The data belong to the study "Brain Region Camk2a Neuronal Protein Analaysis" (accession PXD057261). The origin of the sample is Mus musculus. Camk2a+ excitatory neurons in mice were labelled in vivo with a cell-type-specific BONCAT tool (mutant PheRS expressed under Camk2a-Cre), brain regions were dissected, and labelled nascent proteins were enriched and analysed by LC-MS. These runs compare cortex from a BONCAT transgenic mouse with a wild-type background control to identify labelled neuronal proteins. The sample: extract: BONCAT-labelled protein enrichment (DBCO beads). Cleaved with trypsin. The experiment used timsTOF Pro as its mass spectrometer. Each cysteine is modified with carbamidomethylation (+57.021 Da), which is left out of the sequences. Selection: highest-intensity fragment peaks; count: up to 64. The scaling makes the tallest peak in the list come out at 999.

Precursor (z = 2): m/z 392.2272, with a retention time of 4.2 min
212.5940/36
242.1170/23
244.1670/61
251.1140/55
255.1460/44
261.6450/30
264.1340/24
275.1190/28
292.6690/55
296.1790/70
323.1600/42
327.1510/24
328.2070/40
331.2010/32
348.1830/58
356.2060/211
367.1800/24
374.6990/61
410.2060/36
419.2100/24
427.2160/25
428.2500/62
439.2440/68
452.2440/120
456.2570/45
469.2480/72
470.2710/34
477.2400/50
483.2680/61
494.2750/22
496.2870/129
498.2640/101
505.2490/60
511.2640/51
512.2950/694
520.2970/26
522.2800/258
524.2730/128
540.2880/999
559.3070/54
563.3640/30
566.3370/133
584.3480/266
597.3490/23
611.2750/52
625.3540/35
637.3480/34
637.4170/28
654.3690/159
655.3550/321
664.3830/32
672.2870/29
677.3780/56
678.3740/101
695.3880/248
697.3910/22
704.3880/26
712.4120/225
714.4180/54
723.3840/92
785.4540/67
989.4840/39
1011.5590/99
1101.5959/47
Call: AQRPSPK
Confidence: 99%
Could also be: -
Error: -0.0 ppm | Explained intensity: 53% | Bonds covered: 6 of 6 | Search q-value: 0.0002 | From protein: Protein capicua homolog (Cic, Q924A2) | Position in protein: 2071-2077 | Order not shown by the fragments: none
What each peak is:
212.5940/36 n/a
242.1170/23 n/a
244.1670/61 y2
251.1140/55 n/a
255.1460/44 n/a
261.6450/30 b5-H2O(2+)
264.1340/24 n/a
275.1190/28 n/a
292.6690/55 n/a
296.1790/70 n/a
323.1600/42 n/a
327.1510/24 n/a
328.2070/40 a3
331.2010/32 y3
348.1830/58 n/a
356.2060/211 b3
367.1800/24 n/a
374.6990/61 n/a
410.2060/36 n/a
419.2100/24 n/a
427.2160/25 n/a
428.2500/62 y4
439.2440/68 n/a
452.2440/120 n/a
456.2570/45 n/a
469.2480/72 n/a
470.2710/34 n/a
477.2400/50 n/a
483.2680/61 n/a
494.2750/22 n/a
496.2870/129 n/a
498.2640/101 n/a
505.2490/60 n/a
511.2640/51 n/a
512.2950/694 a5
520.2970/26 n/a
522.2800/258 b5-H2O
524.2730/128 n/a
540.2880/999 b5
559.3070/54 n/a
563.3640/30 n/a
566.3370/133 y5-H2O
584.3480/266 y5
597.3490/23 n/a
611.2750/52 n/a
625.3540/35 n/a
637.3480/34 b6
637.4170/28 n/a
654.3690/159 n/a
655.3550/321 n/a
664.3830/32 n/a
672.2870/29 n/a
677.3780/56 n/a
678.3740/101 n/a
695.3880/248 y6-NH3
697.3910/22 n/a
704.3880/26 n/a
712.4120/225 y6
714.4180/54 n/a
723.3840/92 n/a
785.4540/67 n/a
989.4840/39 n/a
1011.5590/99 n/a
1101.5959/47 n/a